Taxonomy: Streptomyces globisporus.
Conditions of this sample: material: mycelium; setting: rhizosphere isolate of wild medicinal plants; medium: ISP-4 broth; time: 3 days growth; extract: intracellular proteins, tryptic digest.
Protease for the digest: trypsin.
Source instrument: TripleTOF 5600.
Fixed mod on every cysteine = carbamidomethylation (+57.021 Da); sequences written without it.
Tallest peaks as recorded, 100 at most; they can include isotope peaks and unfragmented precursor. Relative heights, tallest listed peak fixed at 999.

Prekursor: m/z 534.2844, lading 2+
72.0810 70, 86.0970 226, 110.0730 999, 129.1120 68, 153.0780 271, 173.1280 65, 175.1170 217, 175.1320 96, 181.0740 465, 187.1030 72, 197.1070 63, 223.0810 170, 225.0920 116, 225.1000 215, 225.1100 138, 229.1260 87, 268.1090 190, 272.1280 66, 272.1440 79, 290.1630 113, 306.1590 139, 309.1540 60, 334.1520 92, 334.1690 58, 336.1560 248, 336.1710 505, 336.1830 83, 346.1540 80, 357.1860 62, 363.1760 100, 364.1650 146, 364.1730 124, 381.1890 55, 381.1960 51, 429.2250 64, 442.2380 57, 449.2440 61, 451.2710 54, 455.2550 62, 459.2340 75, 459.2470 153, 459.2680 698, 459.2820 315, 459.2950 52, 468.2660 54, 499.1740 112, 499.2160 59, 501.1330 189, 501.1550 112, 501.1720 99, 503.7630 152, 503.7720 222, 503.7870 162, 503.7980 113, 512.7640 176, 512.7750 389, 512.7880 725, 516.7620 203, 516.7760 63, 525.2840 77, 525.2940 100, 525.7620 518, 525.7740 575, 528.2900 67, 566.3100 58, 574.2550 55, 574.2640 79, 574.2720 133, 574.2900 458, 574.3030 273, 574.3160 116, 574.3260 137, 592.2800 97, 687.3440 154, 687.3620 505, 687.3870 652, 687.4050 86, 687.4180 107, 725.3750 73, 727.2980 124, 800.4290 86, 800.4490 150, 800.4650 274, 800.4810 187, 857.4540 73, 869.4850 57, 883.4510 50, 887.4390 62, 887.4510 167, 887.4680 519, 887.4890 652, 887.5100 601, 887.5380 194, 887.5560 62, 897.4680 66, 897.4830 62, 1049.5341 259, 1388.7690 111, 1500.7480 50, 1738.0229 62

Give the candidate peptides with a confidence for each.
[Carbamyl]-HSLIDGINR (0.90)

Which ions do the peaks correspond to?
imm. L/I (86.0970) | imm. H (110.0730) | a1 (153.0780) | y1 (175.1170) | b1 (181.0740) | b2 (268.1090) | b3-H2O (363.1760) | b3 (381.1890) | b7-H2O++ (381.1960) | y4-NH3 (442.2380) | y4 (459.2680) | parent-H2O++ (525.2840) | parent-NH3++ (525.7740) | y5 (574.2900) | y6 (687.3870) | y7 (800.4650) | y8-H2O (869.4850) | y8 (887.4890)

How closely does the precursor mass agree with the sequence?
Theoretical m/z 534.2833; mass error +2.1 ppm.

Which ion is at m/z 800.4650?
m/z 800.4650 is due to y7, that is, the last 7 residues (LIDGINR), charge 1+.

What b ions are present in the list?
b1, b2 and b3.

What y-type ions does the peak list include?
y1, y4, y5, y6, y7 and y8.